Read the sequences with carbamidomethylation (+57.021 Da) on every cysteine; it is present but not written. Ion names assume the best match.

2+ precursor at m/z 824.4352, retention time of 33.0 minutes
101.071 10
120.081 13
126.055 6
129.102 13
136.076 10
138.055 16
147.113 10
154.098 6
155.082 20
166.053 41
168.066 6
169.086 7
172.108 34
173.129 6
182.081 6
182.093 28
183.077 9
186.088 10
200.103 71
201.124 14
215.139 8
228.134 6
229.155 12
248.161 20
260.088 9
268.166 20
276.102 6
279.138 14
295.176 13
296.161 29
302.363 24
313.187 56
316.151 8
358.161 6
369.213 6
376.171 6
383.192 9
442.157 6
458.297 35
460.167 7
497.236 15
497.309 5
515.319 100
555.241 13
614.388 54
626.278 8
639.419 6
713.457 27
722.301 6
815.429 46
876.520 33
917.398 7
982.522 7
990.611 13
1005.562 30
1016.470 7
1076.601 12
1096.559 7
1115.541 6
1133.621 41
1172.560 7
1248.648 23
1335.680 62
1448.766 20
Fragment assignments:
- 147.113: y1 +K
- 248.161: y2 +T
- 458.297: y4 +PL
- 515.319: y5 +G
- 614.388: y6 +V
- 713.457: y7 +V
- 876.520: y8 +Y
- 1005.562: y9 +E
- 1076.601: y10 +A
- 1133.621: y11 +G
- 1248.648: y12 +D
- 1335.680: y13 +S
- 1448.766: y14 +I
- 200.103: b2 +QA
- 313.187: b3 +I
- 129.102: y1-H2O
- 497.309: y5-H2O
- 182.093: b2-H2O
- 183.077: b2-NH3
- 295.176: b3-H2O
- 296.161: b3-NH3
- 383.192: b4-NH3
- 497.236: b5-H2O
- 555.241: b6-NH3
- 626.278: b7-NH3
- 917.398: b9-H2O
- 1016.470: b10-H2O
- 1115.541: b11-H2O
- 1172.560: b12-H2O
- 101.071: a1
- 172.108: a2
- 815.429: precursor-H2O(2+)
- 155.082: int(GP)
- 173.129: int(IS-CO)
- 201.124: int(IS)
- 215.139: int(LT)
- 260.088: int(SDG)
- 268.166: int(GPL)
- 316.151: int(ISD)
- 369.213: int(GPLT)
- 136.076: immonium Y
Match: QAISDGAEYVVGPLTK (confidence 99%)
Modifications: none
Theoretical neutral mass: 1646.8516 Da
Precursor error: +2.6 ppm
Explained intensity: 80%
Measured neutral mass: 1646.856 Da
Order not shown by the fragments: Q1-A2, P13-L14

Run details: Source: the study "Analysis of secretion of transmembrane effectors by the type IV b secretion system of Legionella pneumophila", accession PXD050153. The sample is from Legionella pneumophila. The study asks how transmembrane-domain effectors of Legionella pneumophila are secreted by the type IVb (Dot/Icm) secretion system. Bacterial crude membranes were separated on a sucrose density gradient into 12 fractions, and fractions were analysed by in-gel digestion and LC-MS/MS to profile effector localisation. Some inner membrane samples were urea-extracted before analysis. Protein cleavage by trypsin. Note that the data were acquired on Q Exactive with HCD fragmentation.